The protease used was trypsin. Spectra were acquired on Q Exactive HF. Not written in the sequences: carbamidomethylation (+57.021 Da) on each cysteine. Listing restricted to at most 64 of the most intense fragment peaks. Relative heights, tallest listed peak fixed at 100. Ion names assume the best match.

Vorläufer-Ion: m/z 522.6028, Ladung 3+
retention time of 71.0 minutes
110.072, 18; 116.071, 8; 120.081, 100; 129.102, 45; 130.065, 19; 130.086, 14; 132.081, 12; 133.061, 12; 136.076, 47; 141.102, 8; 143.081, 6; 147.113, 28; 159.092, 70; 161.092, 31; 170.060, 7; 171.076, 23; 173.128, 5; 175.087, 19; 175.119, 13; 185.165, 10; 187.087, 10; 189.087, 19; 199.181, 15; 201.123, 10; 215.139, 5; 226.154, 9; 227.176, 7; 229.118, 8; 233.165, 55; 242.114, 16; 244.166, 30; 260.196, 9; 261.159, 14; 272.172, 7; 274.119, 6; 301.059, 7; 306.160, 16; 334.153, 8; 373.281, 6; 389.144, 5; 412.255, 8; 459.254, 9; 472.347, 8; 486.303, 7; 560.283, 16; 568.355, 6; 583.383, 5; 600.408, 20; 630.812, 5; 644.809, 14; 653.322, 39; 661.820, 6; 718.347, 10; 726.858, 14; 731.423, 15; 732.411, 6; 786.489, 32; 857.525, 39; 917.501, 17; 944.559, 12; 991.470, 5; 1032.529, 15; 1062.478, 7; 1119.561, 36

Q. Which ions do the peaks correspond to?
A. 120.081 Imm-F | 129.102 y1-18 | 130.086 y1-17 | 136.076 Imm-Y | 147.113 y1 | 159.092 Imm-W | 226.154 y2-18 | 233.165 a2 | 244.166 y2 | 261.159 b2 | 274.119 internal WS | 306.160 internal FW-28 | 334.153 internal FW | 389.144 internal WSD | 412.255 y4 | 459.254 y7(2+) | 560.283 y9(2+) | 568.355 y5 | 644.809 y10-17(2+) | 653.322 y10(2+) | 661.820 b10(2+) | 718.347 y11-17(2+) | 726.858 y11(2+) | 731.423 y6 | 917.501 y7 | 1032.529 y8 | 1119.561 y9

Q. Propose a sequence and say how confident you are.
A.
* IFWSDWYRPAPK (99%)

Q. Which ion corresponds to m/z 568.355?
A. The peak at m/z 568.355 is the ion y5, which here means the last 5 residues (RPAPK), charge 1+.

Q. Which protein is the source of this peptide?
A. Nidogen (A0A7M7Q578), residues 1200 to 1211 (shared; other genes: 2).

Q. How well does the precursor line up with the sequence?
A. m/z (calc) = 522.6015; error = +2.5 ppm.